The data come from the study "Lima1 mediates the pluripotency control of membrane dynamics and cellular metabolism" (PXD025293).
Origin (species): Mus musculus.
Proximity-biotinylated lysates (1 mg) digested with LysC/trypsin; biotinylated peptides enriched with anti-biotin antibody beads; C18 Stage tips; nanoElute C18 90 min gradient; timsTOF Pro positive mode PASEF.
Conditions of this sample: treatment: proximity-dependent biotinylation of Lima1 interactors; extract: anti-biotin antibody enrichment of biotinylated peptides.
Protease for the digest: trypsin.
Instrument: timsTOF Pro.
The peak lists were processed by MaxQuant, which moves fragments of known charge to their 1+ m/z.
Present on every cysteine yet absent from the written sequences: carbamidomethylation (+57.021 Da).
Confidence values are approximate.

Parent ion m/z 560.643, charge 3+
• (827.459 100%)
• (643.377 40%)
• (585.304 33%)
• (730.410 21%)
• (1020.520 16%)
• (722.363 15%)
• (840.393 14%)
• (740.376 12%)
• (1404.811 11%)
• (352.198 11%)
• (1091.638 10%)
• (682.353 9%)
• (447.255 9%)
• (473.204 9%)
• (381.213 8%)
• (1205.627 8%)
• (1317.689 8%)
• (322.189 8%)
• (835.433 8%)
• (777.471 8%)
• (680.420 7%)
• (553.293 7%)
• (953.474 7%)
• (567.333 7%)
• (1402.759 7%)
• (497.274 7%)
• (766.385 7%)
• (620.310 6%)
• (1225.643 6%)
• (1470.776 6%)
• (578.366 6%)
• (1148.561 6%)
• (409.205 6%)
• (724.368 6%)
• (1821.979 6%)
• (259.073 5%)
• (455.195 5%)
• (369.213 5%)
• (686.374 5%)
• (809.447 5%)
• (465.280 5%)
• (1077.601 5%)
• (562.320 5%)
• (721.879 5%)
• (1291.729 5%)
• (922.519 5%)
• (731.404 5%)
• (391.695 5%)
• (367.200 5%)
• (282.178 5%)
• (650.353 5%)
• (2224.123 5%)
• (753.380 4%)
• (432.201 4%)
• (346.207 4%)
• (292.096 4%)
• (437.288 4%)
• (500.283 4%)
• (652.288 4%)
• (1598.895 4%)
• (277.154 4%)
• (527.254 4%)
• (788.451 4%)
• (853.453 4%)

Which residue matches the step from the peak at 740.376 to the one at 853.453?
With a residue mass of 113.084, leucine or isoleucine (L/I) matches the gap of 113.077.

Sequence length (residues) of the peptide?
Residues: 15.

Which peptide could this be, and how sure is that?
{"QM(ox)ITIHLPSPVTAQK": "99%"}

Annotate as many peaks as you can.
259.073 (b2-NH3); 322.189 (y6++); 346.207 (y3); 352.198 (internal TIH); 369.213 (internal PVTA); 381.213 (internal PSPV); 447.255 (y4); 465.280 (internal ITIH); 473.204 (b4-NH3); 553.293 (internal PSPVTA); 585.304 (b5-H2O); 643.377 (y6); 722.363 (b6-H2O); 730.410 (y7); 740.376 (b6); 809.447 (y8-H2O); 827.459 (y8); 835.433 (b7-H2O); 853.453 (b7); 922.519 (y9-H2O); 1020.520 (b9-NH3); 1077.601 (y10); 1291.729 (y12); 1317.689 (b12-NH3); 1404.811 (y13)

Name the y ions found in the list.
y3, y4, y6, y7, y8, y10, y12 and y13.

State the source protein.
Elongation factor 2 (Eef2, P58252), residues 352 to 366.